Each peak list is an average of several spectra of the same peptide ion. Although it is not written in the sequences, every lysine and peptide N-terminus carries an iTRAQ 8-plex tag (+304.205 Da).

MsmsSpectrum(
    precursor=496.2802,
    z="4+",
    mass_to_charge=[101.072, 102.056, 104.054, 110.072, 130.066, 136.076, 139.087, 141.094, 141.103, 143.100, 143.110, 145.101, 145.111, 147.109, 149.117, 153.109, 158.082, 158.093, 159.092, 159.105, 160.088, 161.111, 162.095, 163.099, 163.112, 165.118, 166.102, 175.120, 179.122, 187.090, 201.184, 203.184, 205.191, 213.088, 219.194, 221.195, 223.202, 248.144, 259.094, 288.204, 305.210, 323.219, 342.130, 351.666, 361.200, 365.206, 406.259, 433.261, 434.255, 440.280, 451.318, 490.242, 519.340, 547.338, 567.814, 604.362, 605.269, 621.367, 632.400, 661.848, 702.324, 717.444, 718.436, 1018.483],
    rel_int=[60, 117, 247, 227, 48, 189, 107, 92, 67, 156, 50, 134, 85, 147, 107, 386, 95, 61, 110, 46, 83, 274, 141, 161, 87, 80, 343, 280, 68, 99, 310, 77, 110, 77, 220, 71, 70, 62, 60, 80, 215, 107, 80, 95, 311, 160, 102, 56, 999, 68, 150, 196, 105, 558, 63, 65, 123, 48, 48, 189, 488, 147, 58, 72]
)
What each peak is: immonium E 102.056, immonium M 104.054, y1-NH3 158.093, immonium W 159.092, y1 175.120, internal PD 213.088, cleaved tag 305.210, internal PDE 342.130, y5++ 351.666, y2 361.200, a1 406.259, b1 434.255, y3 490.242, a2 519.340, b2 547.338, y6++ 567.814, y4 605.269, internal GMK 621.367, y8++ 661.848, y5 702.324, b4 717.444, b4 13C 718.436
Call: ELLGMKPDEWR - high
Share of listed intensity explained: 48%
Taxon: Escherichia coli
Residues whose order the peaks leave open: none

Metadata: Sample species: Escherichia coli. Fragmentation mode: HCD.